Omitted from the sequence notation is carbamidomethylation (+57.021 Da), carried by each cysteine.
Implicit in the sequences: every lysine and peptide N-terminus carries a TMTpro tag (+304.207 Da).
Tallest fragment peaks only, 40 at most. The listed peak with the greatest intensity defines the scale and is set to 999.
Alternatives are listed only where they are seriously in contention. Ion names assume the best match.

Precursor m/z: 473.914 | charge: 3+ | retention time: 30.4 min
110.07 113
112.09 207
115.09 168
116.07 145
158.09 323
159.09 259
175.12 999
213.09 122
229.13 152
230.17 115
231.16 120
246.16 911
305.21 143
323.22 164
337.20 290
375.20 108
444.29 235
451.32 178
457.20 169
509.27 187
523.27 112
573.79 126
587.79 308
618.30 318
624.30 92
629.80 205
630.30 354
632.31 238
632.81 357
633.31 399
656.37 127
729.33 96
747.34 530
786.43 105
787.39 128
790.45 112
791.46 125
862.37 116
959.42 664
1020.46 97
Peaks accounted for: 175.12 y1 +R, 246.16 y2 +A, 375.20 y3 +E, 618.30 y5 +GW, 747.34 y6 +E, 862.37 y7 +D, 959.42 y8 +P, 231.16 b1++ +R, 337.20 b3++ +PD, 523.27 b6++ +EGW, 587.79 b7++ +E, 158.09 y1-NH3, 229.13 y2-NH3, 729.33 y6-H2O, 656.37 b3-NH3, 213.09 int PD, 112.09 imm(R-NH3), 159.09 imm(W), 305.21 tag ion
Candidate peptides:
  RPDEGWEAR [99%]
Modified residues: only the fixed ones
Formula: C55[13C]7H95N17[15N]2O19
Theoretical neutral mass: 1418.7227 Da
Backbone bonds with an ion: 7 of 8
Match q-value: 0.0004
Taxon: Homo sapiens

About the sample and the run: The sample under study is from Homo sapiens. Proteolysis: trypsin. Instrument and fragmentation method: Orbitrap Exploris 480, HCD.